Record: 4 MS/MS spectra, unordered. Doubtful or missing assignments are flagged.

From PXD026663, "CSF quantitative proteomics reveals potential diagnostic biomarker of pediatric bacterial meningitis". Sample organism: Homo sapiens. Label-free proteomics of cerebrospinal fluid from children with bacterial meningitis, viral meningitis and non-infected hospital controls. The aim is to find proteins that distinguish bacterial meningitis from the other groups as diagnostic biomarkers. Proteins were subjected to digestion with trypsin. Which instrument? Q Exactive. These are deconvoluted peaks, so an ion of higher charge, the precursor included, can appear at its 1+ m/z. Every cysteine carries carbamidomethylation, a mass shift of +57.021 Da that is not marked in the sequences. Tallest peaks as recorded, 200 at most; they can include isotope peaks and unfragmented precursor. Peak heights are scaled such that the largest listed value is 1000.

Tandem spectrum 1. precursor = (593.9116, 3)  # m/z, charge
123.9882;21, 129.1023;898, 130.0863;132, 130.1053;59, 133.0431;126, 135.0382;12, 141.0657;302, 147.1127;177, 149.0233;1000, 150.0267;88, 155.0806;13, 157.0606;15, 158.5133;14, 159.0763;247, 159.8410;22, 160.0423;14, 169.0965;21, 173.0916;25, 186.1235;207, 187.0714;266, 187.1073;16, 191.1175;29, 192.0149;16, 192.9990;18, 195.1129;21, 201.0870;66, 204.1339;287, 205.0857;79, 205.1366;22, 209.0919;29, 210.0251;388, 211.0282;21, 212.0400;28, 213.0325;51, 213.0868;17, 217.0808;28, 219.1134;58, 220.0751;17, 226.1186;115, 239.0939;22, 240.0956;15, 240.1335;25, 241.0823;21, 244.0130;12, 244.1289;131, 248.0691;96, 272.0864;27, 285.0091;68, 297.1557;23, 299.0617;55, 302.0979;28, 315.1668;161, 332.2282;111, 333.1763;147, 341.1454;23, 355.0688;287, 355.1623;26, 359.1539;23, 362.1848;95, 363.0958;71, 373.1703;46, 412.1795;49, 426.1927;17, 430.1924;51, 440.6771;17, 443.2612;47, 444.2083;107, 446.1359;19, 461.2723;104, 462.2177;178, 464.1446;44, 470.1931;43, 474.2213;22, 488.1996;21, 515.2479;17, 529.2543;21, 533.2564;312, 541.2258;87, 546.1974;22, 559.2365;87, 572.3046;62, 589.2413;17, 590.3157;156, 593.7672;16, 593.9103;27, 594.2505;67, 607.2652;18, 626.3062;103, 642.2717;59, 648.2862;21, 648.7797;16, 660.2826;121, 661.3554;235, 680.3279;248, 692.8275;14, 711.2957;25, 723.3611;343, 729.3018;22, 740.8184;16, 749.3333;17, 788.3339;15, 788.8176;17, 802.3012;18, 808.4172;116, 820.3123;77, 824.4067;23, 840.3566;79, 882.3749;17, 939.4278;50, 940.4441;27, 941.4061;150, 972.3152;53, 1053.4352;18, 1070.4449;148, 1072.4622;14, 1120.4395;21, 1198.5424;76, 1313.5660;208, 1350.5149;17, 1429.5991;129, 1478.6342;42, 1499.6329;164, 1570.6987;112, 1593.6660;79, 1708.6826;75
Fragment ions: 129.1023: y1-H2O, 130.0863: y1-NH3, 130.1053: y1-H2O isotope, 133.0431: Imm-C(cam), 147.1127: y1, 159.0763: a2, 186.1235: y2-H2O, 187.0714: b2, 187.1073: y2-NH3, 204.1339: y2, 205.1366: y2 isotope, 240.1335: y4++, 297.1557: y5++, 593.9103: prec+++, 788.3339: y14-H2O++, 788.8176: y14-NH3++, 1593.6660: y14, 1708.6826: y15
Best hit: ADAGTYTCM[Oxidation]AENQFGK
Reliability: 0.85
Precursor error: -6.2 ppm
Bond coverage: 6 of 15
Residues whose order the peaks leave open: A3-E11, Q13-F14

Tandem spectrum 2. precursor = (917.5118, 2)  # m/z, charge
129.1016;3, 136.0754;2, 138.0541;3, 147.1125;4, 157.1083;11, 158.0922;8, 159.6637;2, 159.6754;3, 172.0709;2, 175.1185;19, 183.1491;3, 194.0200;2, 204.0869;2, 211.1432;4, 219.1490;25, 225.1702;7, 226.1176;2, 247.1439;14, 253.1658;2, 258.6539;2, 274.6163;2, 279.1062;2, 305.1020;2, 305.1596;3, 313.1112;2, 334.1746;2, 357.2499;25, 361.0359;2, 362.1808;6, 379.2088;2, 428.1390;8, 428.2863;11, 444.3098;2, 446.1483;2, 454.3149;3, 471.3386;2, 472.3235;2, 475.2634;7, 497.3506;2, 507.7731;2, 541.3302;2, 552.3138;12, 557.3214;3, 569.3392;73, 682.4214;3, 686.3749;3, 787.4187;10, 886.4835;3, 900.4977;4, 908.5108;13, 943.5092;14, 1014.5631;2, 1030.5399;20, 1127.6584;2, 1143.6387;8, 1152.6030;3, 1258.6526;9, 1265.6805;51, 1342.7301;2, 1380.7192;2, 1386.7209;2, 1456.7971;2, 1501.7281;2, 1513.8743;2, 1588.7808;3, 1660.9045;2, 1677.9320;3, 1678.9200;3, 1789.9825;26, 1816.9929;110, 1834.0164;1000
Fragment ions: 157.1083: y1-H2O, 158.0922: y1-NH3, 175.1185: y1, 253.1658: b2-NH3, 305.1596: y2-NH3, 362.1808: y3-NH3, 379.2088: y3, 454.3149: b4, 475.2634: y4-NH3, 507.7731: b10++, 552.3138: b5-NH3, 569.3392: b5, 682.4214: b6, 908.5108: prec-H2O++, 1014.5631: b10, 1127.6584: b11, 1152.6030: y11, 1265.6805: y12, 1342.7301: b13, 1380.7192: y13, 1660.9045: y16-NH3, 1677.9320: y16, 1834.0164: prec
Best hit: RLIADLGSTSITNLGFR
Reliability: 0.60

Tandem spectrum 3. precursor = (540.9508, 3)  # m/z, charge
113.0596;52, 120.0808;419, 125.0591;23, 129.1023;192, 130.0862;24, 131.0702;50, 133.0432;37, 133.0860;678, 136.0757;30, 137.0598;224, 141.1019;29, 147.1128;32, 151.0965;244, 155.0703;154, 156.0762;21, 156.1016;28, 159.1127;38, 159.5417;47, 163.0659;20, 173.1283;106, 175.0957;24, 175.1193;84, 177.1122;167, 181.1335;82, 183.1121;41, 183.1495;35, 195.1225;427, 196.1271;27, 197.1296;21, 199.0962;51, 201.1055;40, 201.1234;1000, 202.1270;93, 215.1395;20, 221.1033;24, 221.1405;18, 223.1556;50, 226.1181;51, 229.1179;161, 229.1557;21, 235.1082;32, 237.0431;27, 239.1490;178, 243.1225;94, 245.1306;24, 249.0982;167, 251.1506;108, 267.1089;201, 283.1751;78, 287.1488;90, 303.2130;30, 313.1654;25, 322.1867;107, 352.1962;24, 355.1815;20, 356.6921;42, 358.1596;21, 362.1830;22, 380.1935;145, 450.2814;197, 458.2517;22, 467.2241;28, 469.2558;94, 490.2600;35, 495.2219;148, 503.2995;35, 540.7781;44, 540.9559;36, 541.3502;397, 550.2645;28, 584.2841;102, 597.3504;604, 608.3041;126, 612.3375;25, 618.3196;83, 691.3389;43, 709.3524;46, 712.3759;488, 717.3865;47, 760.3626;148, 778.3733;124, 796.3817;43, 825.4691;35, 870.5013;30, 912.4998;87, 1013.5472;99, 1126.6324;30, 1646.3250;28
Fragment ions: 120.0808: Imm-F, 129.1023: y1-H2O, 130.0862: y1-NH3, 147.1128: y1, 197.1296: internal LT-H2O, 201.1234: a2, 202.1270: a2 isotope, 215.1395: internal LT, 223.1556: internal HL-CO, 229.1179: b2, 249.0982: internal EH-H2O, 251.1506: internal HL, 267.1089: internal EH, 303.2130: y2, 352.1962: internal HLT, 355.1815: b6++, 356.6921: y5++, 358.1596: b3, 362.1830: internal IEH-H2O, 380.1935: internal IEH, 450.2814: y3, 467.2241: a4, 495.2219: b4, 597.3504: y4, 608.3041: b5, 691.3389: b6-H2O, 709.3524: b6, 712.3759: y5, 778.3733: b7-H2O, 796.3817: b7, 825.4691: y6, 912.4998: y7, 1013.5472: y8, 1126.6324: y9
Best hit: DIEHLTSLDFFRK
Reliability: 0.99
Precursor error: -0.1 ppm
Bond coverage: 11 of 12
Residues whose order the peaks leave open: D1-I2

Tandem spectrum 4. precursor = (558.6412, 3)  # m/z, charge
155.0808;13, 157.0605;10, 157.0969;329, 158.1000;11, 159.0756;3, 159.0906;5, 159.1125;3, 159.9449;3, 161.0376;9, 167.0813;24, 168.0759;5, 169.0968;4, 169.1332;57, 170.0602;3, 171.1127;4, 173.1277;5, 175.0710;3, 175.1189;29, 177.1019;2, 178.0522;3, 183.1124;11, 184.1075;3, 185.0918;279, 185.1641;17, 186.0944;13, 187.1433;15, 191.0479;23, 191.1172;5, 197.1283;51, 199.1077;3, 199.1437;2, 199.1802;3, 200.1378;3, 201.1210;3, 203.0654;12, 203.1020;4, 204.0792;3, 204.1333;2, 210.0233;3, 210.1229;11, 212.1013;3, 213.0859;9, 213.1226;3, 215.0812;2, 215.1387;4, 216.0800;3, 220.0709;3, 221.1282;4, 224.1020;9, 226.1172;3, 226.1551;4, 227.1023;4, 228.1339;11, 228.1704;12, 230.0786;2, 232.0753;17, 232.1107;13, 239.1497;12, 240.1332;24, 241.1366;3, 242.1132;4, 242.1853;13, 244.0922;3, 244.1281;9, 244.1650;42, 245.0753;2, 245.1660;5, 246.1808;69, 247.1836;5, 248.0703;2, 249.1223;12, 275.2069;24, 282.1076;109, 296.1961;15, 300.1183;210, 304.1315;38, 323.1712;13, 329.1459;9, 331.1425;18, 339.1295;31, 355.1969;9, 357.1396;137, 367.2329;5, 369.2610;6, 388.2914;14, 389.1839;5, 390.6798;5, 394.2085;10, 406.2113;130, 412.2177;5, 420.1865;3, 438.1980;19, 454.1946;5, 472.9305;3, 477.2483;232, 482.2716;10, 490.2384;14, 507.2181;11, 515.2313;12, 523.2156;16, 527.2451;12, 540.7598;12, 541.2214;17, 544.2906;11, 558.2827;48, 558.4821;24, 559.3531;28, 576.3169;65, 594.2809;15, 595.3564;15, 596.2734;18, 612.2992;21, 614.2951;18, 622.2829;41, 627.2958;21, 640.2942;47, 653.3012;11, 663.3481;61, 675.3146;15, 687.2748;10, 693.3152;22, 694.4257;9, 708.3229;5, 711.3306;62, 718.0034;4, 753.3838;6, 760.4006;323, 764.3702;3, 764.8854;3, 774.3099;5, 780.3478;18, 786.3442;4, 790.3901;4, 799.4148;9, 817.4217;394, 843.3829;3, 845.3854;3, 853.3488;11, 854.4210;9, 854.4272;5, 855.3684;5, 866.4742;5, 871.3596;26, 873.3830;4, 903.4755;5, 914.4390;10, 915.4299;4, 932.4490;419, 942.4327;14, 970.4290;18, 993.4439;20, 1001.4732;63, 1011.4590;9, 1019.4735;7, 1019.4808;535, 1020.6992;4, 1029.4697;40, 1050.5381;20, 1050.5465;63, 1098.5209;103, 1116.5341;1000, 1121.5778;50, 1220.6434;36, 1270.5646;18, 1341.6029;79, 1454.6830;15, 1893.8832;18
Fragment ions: 159.0756: b2, 175.1189: y1, 240.1332: b3-H2O, 241.1366: b3-H2O isotope, 355.1969: b4, 472.9305: y15+++, 477.2483: y10++, 490.2384: y6, 627.2958: y7, 854.4210: y9, 1050.5465: y11, 1121.5778: y12, 1220.6434: y13
Best hit: ASVPVVAPVNIHGGGGSR
Reliability: 0.90
Precursor error: +0.5 ppm
Bond coverage: 11 of 17
Residues whose order the peaks leave open: A1-S2, N10-I11, G13-S17